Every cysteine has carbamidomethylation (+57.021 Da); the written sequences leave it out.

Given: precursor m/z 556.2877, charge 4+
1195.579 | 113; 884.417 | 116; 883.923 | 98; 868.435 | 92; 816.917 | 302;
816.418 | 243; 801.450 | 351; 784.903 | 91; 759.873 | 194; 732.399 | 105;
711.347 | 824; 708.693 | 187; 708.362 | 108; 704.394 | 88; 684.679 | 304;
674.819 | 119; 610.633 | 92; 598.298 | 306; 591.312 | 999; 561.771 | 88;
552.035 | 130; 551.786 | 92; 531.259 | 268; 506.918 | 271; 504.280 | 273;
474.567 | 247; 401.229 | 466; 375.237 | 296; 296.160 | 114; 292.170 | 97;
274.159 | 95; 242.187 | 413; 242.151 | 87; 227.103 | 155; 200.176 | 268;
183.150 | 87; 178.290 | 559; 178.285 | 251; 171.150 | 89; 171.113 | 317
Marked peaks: y3 375.24, y4 504.28, y5 591.31, y5^2+ 296.16, y6 704.39, y7 801.45, y7^2+ 401.23, y18^3+ 684.68, y19^3+ 708.36, b2 171.11, b3 242.15, b11^2+ 598.30, b13^2+ 711.35, b13^3+ 474.57, b14^2+ 759.87, b14^3+ 506.92, b15^2+ 816.42, prec-H2O^4+ 551.79, prec-NH3^4+ 552.04, internal EP 227.10, y19^3+ 13C 708.69, b15^2+ 13C 816.92
Interpretation: VAAPDHPIHQEPEPLSEVTR
Confidence in the match: 90%
Alternatives: none
Modifications: none
Elemental formula: C97H152N28O32
Mass error: +4.0 ppm
Explained intensity: 68%
Backbone bonds with an ion: 9 of 19
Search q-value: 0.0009
Species: Escherichia coli
Neutral mass: 2221.122 Da
Termini: one end was not made by the enzyme
Order taken from the database: P4-E11, P12-E13, V18-R20

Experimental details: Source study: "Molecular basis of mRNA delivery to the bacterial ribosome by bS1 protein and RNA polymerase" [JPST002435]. The sample analysed here came from Escherichia coli. Experimental condition: fraction: peptide SEC fraction 8. The proteins were cleaved with trypsin. Precursors were fragmented using HCD; instrument: Orbitrap Fusion Lumos.